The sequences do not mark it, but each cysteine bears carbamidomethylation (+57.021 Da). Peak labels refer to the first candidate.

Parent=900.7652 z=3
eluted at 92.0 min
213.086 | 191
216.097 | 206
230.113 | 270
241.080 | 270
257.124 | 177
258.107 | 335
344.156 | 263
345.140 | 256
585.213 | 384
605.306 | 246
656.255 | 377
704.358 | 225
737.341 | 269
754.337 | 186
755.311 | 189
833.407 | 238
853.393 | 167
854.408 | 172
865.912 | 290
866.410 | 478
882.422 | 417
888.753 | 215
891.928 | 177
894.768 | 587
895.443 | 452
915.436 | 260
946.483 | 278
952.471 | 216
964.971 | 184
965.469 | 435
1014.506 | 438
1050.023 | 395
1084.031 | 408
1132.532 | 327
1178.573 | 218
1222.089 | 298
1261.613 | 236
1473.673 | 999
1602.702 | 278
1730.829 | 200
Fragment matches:
704.358 y_5
833.407 y_6
946.483 y_7
1132.532 y_9
1473.673 y_12
737.341 y_12++
1602.702 y_13
1730.829 y_14
865.912 y_14++
915.436 y_15++
964.971 y_16++
1014.506 y_17++
1050.023 y_18++
1178.573 y_20++
1222.089 y_21++
258.107 b_2
345.140 b_3
241.080 b_2-NH3
585.213 b_5-NH3
656.255 b_6-NH3
754.337 b_7-H2O
755.311 b_7-NH3
853.393 b_8-H2O
952.471 b_9-H2O
605.306 b_11-H2O++
230.113 a_2
894.768 prec-H2O+++
213.086 int PD
216.097 int SQ
866.410 y_14++ 13C
Possible identities:
1) QESQEAVVVKEPDEGELEEEWLK [99%]
Molecular formula: C117H182N28O45; Monoisotopic mass: 2699.2814 Da; Precursor mass error: -2.8 ppm; Intensity explained: 76%; Precursor neutral mass: 2699.274 Da; Residues whose order the peaks leave open: Q1-E2, Q4-E5, P12-E14, G15-E16, E19-K23

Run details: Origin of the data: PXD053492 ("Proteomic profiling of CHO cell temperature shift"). The sample was taken from Cricetulus griseus. Digestion enzyme: trypsin. Instrument: Orbitrap Eclipse; fragmentation: HCD.